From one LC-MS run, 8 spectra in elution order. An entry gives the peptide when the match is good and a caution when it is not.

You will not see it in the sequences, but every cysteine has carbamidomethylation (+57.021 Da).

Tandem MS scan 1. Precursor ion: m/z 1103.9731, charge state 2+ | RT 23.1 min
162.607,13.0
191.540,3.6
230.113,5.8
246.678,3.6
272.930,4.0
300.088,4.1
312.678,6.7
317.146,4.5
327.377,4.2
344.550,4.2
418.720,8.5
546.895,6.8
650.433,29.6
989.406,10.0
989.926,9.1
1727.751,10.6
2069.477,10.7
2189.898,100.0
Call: TQSYYDDLKNHHENNSNQ (tentative, 60%)
Measured neutral mass: 2205.932 Da
Matched peaks:
162.607,13.0 [?]
191.540,3.6 [?]
230.113,5.8 [b2]
246.678,3.6 [?]
272.930,4.0 [?]
300.088,4.1 [?]
312.678,6.7 [?]
317.146,4.5 [b3]
327.377,4.2 [?]
344.550,4.2 [?]
418.720,8.5 [?]
546.895,6.8 [?]
650.433,29.6 [?]
989.406,10.0 [y16(2+)]
989.926,9.1 [?]
1727.751,10.6 [y14]
2069.477,10.7 [?]
2189.898,100.0 [?]

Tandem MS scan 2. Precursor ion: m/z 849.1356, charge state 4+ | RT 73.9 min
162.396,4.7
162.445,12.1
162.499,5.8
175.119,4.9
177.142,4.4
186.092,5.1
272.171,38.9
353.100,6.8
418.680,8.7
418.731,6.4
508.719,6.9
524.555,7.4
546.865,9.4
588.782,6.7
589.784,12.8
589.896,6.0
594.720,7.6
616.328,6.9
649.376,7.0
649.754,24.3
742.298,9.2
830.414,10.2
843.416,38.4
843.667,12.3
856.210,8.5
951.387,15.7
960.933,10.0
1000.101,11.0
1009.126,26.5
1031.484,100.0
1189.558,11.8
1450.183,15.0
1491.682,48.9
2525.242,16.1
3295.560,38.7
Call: RPRDEVYDFPTDVQGESALSDSPHQQS[Phospho]PR (tentative, 55%)
Measured neutral mass: 3392.513 Da
Matched peaks:
162.396,4.7 [?]
162.445,12.1 [?]
162.499,5.8 [?]
175.119,4.9 [y1]
177.142,4.4 [?]
186.092,5.1 [?]
272.171,38.9 [y2]
353.100,6.8 [?]
418.680,8.7 [?]
418.731,6.4 [?]
508.719,6.9 [y8(2+)]
524.555,7.4 [?]
546.865,9.4 [?]
588.782,6.7 [?]
589.784,12.8 [b9(2+)]
589.896,6.0 [?]
594.720,7.6 [?]
616.328,6.9 [?]
649.376,7.0 [?]
649.754,24.3 [?]
742.298,9.2 [?]
830.414,10.2 [?]
843.416,38.4 [?]
843.667,12.3 [?]
856.210,8.5 [?]
951.387,15.7 [?]
960.933,10.0 [?]
1000.101,11.0 [?]
1009.126,26.5 [?]
1031.484,100.0 [b8]
1189.558,11.8 [b21(2+)]
1450.183,15.0 [?]
1491.682,48.9 [b12]
2525.242,16.1 [?]
3295.560,38.7 [?]

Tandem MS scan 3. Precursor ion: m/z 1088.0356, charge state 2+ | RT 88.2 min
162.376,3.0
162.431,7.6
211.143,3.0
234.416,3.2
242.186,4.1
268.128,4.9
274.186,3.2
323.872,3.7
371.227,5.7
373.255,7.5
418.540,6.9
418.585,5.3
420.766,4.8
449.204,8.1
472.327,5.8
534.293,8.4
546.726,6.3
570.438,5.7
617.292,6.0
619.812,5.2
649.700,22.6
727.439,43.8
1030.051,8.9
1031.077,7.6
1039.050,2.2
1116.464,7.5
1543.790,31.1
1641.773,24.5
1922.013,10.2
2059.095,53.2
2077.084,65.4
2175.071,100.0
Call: IKEYPLYTEGSS[Phospho]PSAVVVR (fair, 70%); IKEYPLYT[Phospho]EGSSPSAVVVR (speculative, 10%); IKEYPLYTEGS[Phospho]SPSAVVVR (speculative, 10%)
The site of the modification is ambiguous.
Measured neutral mass: 2174.057 Da
Matched peaks under the best match:
162.376,3.0 [?]
162.431,7.6 [?]
211.143,3.0 [?]
234.416,3.2 [?]
242.186,4.1 [b2]
268.128,4.9 [?]
274.186,3.2 [y2]
323.872,3.7 [?]
371.227,5.7 [b3]
373.255,7.5 [y3]
418.540,6.9 [?]
418.585,5.3 [?]
420.766,4.8 [?]
449.204,8.1 [?]
472.327,5.8 [y4]
534.293,8.4 [b4]
546.726,6.3 [?]
570.438,5.7 [?]
617.292,6.0 [?]
619.812,5.2 [?]
649.700,22.6 [?]
727.439,43.8 [y7]
1030.051,8.9 [?]
1031.077,7.6 [?]
1039.050,2.2 [precursor-H3PO4(2+)]
1116.464,7.5 [?]
1543.790,31.1 [y15-H3PO4]
1641.773,24.5 [y15]
1922.013,10.2 [?]
2059.095,53.2 [?]
2077.084,65.4 [?]
2175.071,100.0 [precursor]

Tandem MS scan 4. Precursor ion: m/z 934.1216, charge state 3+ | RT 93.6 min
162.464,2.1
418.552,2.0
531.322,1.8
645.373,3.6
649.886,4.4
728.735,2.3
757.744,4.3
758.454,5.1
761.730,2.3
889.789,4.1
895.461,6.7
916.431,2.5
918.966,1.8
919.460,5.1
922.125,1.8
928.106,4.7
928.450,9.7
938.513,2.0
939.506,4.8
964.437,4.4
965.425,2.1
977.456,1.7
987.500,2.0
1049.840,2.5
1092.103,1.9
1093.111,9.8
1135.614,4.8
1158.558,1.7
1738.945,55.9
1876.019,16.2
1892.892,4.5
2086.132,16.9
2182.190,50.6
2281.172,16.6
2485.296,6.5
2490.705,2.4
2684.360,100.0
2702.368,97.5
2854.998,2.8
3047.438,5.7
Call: ESSESPPIHPLSRES[Phospho]SEIIASQALR (speculative, 35%); ESSESPPIHPLSRESS[Phospho]EIIASQALR (speculative, 25%); ESSESPPIHPLS[Phospho]RESSEIIASQALR (speculative, 25%)
The site of the modification is ambiguous.
Measured neutral mass: 2799.343 Da
Matched peaks under the best match:
162.464,2.1 [?]
418.552,2.0 [?]
531.322,1.8 [?]
645.373,3.6 [y6]
649.886,4.4 [?]
728.735,2.3 [?]
757.744,4.3 [?]
758.454,5.1 [y7]
761.730,2.3 [?]
889.789,4.1 [?]
895.461,6.7 [?]
916.431,2.5 [b17-H3PO4(2+)]
918.966,1.8 [y16(2+)]
919.460,5.1 [?]
922.125,1.8 [?]
928.106,4.7 [precursor-H2O(3+)]
928.450,9.7 [precursor-NH3(3+)]
938.513,2.0 [y17-H3PO4(2+)]
939.506,4.8 [?]
964.437,4.4 [b9]
965.425,2.1 [b17(2+)]
977.456,1.7 [?]
987.500,2.0 [y17(2+)]
1049.840,2.5 [?]
1092.103,1.9 [y20-H3PO4(2+)]
1093.111,9.8 [?]
1135.614,4.8 [y21-H3PO4(2+)]
1158.558,1.7 [?]
1738.945,55.9 [y16-H3PO4]
1876.019,16.2 [y17-H3PO4]
1892.892,4.5 [?]
2086.132,16.9 [y19-H3PO4]
2182.190,50.6 [?]
2281.172,16.6 [y20]
2485.296,6.5 [?]
2490.705,2.4 [?]
2684.360,100.0 [?]
2702.368,97.5 [?]
2854.998,2.8 [?]
3047.438,5.7 [?]

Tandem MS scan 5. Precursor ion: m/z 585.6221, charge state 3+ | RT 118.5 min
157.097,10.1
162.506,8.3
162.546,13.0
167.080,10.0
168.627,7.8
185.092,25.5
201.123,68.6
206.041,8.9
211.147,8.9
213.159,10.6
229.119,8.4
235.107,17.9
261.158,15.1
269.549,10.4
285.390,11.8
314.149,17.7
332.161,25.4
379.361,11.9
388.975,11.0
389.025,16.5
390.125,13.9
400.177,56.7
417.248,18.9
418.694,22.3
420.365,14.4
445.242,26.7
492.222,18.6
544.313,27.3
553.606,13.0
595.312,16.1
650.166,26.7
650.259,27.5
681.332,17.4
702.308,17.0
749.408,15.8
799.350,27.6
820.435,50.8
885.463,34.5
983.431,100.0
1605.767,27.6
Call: DLPSFLVPSPPHGS[Phospho]PK (good, 90%)
Theoretical neutral mass: 1753.8440 Da
Error: +0.2 ppm
Backbone bonds with an ion: 4 of 15
Measured neutral mass: 1753.844 Da
Matched peaks:
157.097,10.1 [y3-H3PO4(2+)]
162.506,8.3 [?]
162.546,13.0 [?]
167.080,10.0 [?]
168.627,7.8 [?]
185.092,25.5 [?]
201.123,68.6 [a2]
206.041,8.9 [?]
211.147,8.9 [?]
213.159,10.6 [?]
229.119,8.4 [b2]
235.107,17.9 [?]
261.158,15.1 [?]
269.549,10.4 [?]
285.390,11.8 [?]
314.149,17.7 [internal-PSF-H2O]
332.161,25.4 [internal-PSF]
379.361,11.9 [?]
388.975,11.0 [?]
389.025,16.5 [?]
390.125,13.9 [?]
400.177,56.7 [y7(2+)]
417.248,18.9 [?]
418.694,22.3 [?]
420.365,14.4 [?]
445.242,26.7 [internal-LPSF]
492.222,18.6 [y9(2+)]
544.313,27.3 [internal-PSFLV]
553.606,13.0 [?]
595.312,16.1 [?]
650.166,26.7 [?]
650.259,27.5 [?]
681.332,17.4 [?]
702.308,17.0 [y6]
749.408,15.8 [?]
799.350,27.6 [y7]
820.435,50.8 [?]
885.463,34.5 [y9-H3PO4]
983.431,100.0 [y9]
1605.767,27.6 [?]

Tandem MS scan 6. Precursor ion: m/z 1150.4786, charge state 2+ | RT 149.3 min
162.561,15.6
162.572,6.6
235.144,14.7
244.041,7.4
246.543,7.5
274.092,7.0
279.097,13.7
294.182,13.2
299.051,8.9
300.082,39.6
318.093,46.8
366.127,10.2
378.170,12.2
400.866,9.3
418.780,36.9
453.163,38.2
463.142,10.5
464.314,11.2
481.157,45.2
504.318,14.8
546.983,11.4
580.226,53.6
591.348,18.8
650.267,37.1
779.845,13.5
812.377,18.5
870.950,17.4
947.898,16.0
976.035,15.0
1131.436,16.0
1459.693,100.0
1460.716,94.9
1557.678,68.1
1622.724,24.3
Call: DSDYVYPSLES[Phospho]EEDSPIFK (fair, 75%); DSDYVYPSLESEEDS[Phospho]PIFK (speculative, 10%)
The site of the modification is ambiguous.
Measured neutral mass: 2298.943 Da
Matched peaks under the best match:
162.561,15.6 [?]
162.572,6.6 [?]
235.144,14.7 [?]
244.041,7.4 [?]
246.543,7.5 [?]
274.092,7.0 [?]
279.097,13.7 [internal-DY]
294.182,13.2 [y2]
299.051,8.9 [?]
300.082,39.6 [b3-H2O]
318.093,46.8 [b3]
366.127,10.2 [internal-SDY]
378.170,12.2 [internal-DYV]
400.866,9.3 [?]
418.780,36.9 [?]
453.163,38.2 [a4]
463.142,10.5 [b4-H2O]
464.314,11.2 [?]
481.157,45.2 [b4]
504.318,14.8 [y4]
546.983,11.4 [?]
580.226,53.6 [b5]
591.348,18.8 [y5]
650.267,37.1 [?]
779.845,13.5 [?]
812.377,18.5 [?]
870.950,17.4 [?]
947.898,16.0 [?]
976.035,15.0 [?]
1131.436,16.0 [?]
1459.693,100.0 [y13-H3PO4]
1460.716,94.9 [?]
1557.678,68.1 [y13]
1622.724,24.3 [?]

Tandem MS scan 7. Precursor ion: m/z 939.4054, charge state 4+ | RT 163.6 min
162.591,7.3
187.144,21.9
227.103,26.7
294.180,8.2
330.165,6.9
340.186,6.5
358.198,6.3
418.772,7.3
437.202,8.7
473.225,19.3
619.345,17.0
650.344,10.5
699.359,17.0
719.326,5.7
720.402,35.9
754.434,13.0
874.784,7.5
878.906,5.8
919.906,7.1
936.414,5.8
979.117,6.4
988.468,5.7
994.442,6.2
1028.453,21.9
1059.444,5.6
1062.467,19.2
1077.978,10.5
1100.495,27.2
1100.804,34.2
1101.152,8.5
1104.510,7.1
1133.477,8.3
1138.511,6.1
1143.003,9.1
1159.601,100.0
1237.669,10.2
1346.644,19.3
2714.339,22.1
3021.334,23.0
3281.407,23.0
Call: [Acetyl]-TTIDYSVWDHIEVS[Phospho]DDEDDTHPNIDTPSLFR (good, 85%)
Theoretical neutral mass: 3753.5996 Da
Error: -1.9 ppm
Backbone bonds with an ion: 8 of 30
Measured neutral mass: 3753.592 Da
Matched peaks:
162.591,7.3 [?]
187.144,21.9 [?]
227.103,26.7 [b2-H2O]
294.180,8.2 [?]
330.165,6.9 [internal-TID]
340.186,6.5 [b3-H2O]
358.198,6.3 [b3]
418.772,7.3 [?]
437.202,8.7 [?]
473.225,19.3 [b4]
619.345,17.0 [y5]
650.344,10.5 [?]
699.359,17.0 [y12(2+)]
719.326,5.7 [?]
720.402,35.9 [y6]
754.434,13.0 [?]
874.784,7.5 [?]
878.906,5.8 [y15(2+)]
919.906,7.1 [?]
936.414,5.8 [y16(2+)]
979.117,6.4 [?]
988.468,5.7 [?]
994.442,6.2 [?]
1028.453,21.9 [y18-H3PO4(2+)]
1059.444,5.6 [?]
1062.467,19.2 [?]
1077.978,10.5 [y19-H3PO4(2+)]
1100.495,27.2 [?]
1100.804,34.2 [?]
1101.152,8.5 [?]
1104.510,7.1 [?]
1133.477,8.3 [?]
1138.511,6.1 [?]
1143.003,9.1 [?]
1159.601,100.0 [y10]
1237.669,10.2 [?]
1346.644,19.3 [?]
2714.339,22.1 [?]
3021.334,23.0 [y26-H3PO4]
3281.407,23.0 [?]

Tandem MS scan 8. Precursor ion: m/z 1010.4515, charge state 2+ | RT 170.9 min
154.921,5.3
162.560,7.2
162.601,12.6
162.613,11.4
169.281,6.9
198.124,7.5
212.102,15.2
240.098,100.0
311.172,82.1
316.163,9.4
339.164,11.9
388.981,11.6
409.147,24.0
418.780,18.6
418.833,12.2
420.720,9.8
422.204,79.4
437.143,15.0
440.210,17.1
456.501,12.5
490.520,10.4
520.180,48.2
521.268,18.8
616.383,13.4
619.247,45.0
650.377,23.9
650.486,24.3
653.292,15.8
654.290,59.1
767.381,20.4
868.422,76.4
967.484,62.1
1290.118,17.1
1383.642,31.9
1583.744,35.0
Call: [Acetyl]-AS[Phospho]GVTVDDSVVTIFNDMK (good, 90%)
Theoretical neutral mass: 2018.8908 Da
Error: -1.2 ppm
Backbone bonds with an ion: 6 of 17
Measured neutral mass: 2018.888 Da
Matched peaks:
154.921,5.3 [?]
162.560,7.2 [?]
162.601,12.6 [?]
162.613,11.4 [?]
169.281,6.9 [?]
198.124,7.5 [?]
212.102,15.2 [?]
240.098,100.0 [b3-H3PO4]
311.172,82.1 [?]
316.163,9.4 [?]
339.164,11.9 [b4-H3PO4]
388.981,11.6 [?]
409.147,24.0 [a4]
418.780,18.6 [?]
418.833,12.2 [?]
420.720,9.8 [?]
422.204,79.4 [?]
437.143,15.0 [b4]
440.210,17.1 [b5-H3PO4]
456.501,12.5 [?]
490.520,10.4 [?]
520.180,48.2 [b5-H2O]
521.268,18.8 [?]
616.383,13.4 [?]
619.247,45.0 [b6-H2O]
650.377,23.9 [?]
650.486,24.3 [?]
653.292,15.8 [?]
654.290,59.1 [y5]
767.381,20.4 [y6]
868.422,76.4 [y7]
967.484,62.1 [y8]
1290.118,17.1 [?]
1383.642,31.9 [y12]
1583.744,35.0 [y14]

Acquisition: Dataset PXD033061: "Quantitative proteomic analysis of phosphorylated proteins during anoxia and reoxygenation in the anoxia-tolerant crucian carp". The biological source of the sample is Carassius carassius. Brain tissue lysed, acetone-precipitated, reduced, alkylated and trypsin-digested; phosphopeptides enriched on TiO2; nano-LC C18 50 cm, 180 min gradient; Q Exactive data-dependent top-10 HCD, label-free quantitation. Conditions of this sample: material: brain; extract: phosphopeptides (TiO2 enrichment). Digested with trypsin. Acquired on Q Exactive.